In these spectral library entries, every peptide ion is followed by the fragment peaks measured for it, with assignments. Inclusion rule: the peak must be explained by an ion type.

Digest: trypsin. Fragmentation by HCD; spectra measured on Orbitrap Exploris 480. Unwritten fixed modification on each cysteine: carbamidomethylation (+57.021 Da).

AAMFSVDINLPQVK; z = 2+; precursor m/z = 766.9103
<pre>
120.081;629 <immonium F>
129.102;180 <y1-H2O>
147.113;147 <y1>
274.122;233 <b3>
325.188;151 <int. NLP>
471.293;1000 <y4>
584.379;130 <y5>
698.420;212 <y6>
811.505;129 <y7>
926.530;368 <y8>
1025.602;174 <y9>
1112.632;372 <y10>
1159.577;107 <b11>
1259.703;141 <y11>
</pre>
Est. probability: 99%

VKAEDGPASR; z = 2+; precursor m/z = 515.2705
<pre>
112.087;29 <immonium R-NH3>
157.108;14 <y1-H2O>
158.092;32 <y1-NH3>
175.119;375 <y1>
200.139;20 <int. KA>
211.144;25 <b2-NH3>
226.119;17 <int. GPA>
228.171;114 <b2>
281.197;19 <b3-H2O>
299.207;44 <b3>
430.242;46 <y4>
444.208;31 <int. KAED>
456.731;20 <y9-H2O 2+>
457.223;41 <y9-NH3 2+>
465.735;319 <y9 2+>
487.262;479 <y5>
543.276;25 <b5>
602.288;169 <y6>
713.320;20 <y7-H2O>
731.331;209 <y7>
784.356;23 <y8-H2O>
802.368;1000 <y8>
930.465;28 <y9>
</pre>
Est. probability: 99%